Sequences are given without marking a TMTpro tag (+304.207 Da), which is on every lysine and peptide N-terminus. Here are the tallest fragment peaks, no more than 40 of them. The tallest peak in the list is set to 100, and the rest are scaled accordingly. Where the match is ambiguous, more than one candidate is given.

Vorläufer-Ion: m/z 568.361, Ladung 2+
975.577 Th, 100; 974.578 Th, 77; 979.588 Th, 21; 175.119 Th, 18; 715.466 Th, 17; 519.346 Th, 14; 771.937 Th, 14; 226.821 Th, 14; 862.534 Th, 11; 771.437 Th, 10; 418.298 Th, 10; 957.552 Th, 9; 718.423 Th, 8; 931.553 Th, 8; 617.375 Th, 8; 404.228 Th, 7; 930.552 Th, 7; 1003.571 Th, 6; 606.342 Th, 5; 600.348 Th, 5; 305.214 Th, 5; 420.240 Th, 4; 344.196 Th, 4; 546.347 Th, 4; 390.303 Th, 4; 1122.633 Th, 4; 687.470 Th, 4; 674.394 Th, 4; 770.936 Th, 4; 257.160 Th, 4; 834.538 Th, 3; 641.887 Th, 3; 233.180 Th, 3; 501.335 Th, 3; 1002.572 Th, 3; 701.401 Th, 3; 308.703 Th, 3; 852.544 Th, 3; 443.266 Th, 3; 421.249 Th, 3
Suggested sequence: ITPVFVR (confidence 0.99)
Monoisotopic mass: 1134.7086 Da
Intensity explained: 30%
Bond coverage: 5 of 6
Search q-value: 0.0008
Observed mass: 1134.707 Da
Stretches of unproven order: P3-V4
Assignments: {"y1": 175.119, "y2-NH3": 257.160, "intact tag": 305.214, "internal-PVF": 344.196, "a1": 390.303, "y3-NH3": 404.228, "b1": 418.298, "internal-PVFV": 443.266, "b2-H2O": 501.335, "b2": 519.346, "y5-NH3": 600.348, "y5": 617.375, "a4": 687.470, "y6-NH3": 701.401, "b4": 715.466, "y6": 718.423, "a5": 834.538, "b5": 862.534}

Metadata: Peptides were produced with trypsin as the protease. These spectra were measured on Orbitrap Fusion Lumos.